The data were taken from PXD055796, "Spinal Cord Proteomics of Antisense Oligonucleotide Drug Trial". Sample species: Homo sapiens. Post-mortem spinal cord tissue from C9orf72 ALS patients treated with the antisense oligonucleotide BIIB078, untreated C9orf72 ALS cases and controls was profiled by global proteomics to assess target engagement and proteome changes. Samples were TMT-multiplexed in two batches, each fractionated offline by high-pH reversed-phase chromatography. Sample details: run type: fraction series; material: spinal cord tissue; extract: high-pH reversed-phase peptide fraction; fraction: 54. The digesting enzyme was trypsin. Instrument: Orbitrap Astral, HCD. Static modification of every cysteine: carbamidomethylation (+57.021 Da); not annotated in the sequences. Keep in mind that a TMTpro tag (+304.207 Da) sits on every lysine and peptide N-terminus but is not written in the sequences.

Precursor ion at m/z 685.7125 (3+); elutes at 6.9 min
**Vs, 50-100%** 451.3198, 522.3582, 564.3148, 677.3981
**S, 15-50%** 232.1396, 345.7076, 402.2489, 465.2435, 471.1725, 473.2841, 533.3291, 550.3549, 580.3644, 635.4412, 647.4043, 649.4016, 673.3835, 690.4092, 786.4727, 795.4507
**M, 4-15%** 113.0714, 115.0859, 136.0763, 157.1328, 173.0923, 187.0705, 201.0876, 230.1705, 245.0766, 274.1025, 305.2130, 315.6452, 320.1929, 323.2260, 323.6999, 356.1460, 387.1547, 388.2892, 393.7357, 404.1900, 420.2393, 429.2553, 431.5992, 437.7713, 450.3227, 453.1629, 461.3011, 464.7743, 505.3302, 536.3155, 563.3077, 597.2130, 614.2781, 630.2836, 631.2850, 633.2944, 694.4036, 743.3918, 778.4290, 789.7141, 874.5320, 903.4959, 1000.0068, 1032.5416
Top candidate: DLR(+0.98)LAAEDATNEK
Certainty: 85%
Could also be: none
Mods: citrullination on R3
Elemental formula: C75[13C]14H149N19[15N]4O31
Theoretical neutral mass: 2054.1141 Da
Intensity explained: 34%
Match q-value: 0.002
Protein: Neurofilament light polypeptide (NEFL, P07196)
Species: Homo sapiens
Residues the ladder does not order: E7-A9
Marked peaks:
- intact tag, 305.2130
- b3^2+, 345.7076
- b4-NH3^2+, 393.7357
- b4^2+, 402.2489
- b1, 420.2393
- b5-NH3^2+, 429.2553
- b5^2+, 437.7713
- y1, 451.3198
- b6-NH3^2+, 464.7743
- b6^2+, 473.2841
- a2, 505.3302
- b2, 533.3291
- y2, 580.3644
- b3-NH3, 673.3835
- b3, 690.4092
- y3, 694.4036
- y4-NH3, 778.4290
- b4-NH3, 786.4727
- y4, 795.4507
- b5, 874.5320